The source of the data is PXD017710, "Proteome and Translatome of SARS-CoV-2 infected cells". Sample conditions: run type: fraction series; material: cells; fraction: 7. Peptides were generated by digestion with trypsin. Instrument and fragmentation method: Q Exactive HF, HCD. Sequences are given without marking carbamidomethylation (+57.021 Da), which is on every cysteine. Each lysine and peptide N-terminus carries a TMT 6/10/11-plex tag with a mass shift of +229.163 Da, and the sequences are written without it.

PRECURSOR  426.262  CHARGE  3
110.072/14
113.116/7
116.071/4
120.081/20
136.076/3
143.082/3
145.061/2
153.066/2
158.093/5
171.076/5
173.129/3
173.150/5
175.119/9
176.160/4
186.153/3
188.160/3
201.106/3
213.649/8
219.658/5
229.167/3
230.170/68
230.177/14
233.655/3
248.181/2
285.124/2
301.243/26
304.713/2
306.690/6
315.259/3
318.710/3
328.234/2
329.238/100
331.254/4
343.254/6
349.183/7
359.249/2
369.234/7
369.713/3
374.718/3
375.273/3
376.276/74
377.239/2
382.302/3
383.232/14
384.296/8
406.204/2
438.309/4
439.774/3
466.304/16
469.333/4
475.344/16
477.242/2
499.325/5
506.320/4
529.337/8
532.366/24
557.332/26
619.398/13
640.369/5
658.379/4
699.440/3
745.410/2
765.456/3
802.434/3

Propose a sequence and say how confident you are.
VPMTSGVK
Estimated confidence: 0.99

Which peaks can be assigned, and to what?
376.276 = y1 +K, 475.344 = y2 +V, 532.366 = y3 +G, 619.398 = y4 +S, 329.238 = b1 +V, 557.332 = b3 +PM, 658.379 = b4 +T, 745.410 = b5 +S, 802.434 = b6 +G, 359.249 = y1-NH3, 640.369 = b4-H2O, 301.243 = a1, 529.337 = a3, 145.061 = int(SG), 230.170 = intact tag

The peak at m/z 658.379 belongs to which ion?
Ion b4 is the peak at m/z 658.379: the first 4 residues (VPMT), charge 1+.